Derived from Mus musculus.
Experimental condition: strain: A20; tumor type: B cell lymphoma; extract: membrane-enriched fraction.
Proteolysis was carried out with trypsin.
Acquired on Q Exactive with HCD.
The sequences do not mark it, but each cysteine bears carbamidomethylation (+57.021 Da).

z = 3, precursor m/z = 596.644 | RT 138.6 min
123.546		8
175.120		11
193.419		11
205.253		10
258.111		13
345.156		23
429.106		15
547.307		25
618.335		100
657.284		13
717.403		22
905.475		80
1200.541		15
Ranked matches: {"EAQAEQLLGMVACLVR": "90%"}
Intensity explained: 76%
From protein: GTPase IMAP family member 1 (Gimap1, P70224)
Residues: 174-189
Organism: Mus musculus
Order taken from the database: E1-Q6, G9-M10, C13-V15
Identified fragments: 175.12 [y1]; 258.11 [int(EQ)]; 547.31 [y4]; 618.34 [y5]; 657.28 [b6]; 717.40 [y6]; 905.48 [y8]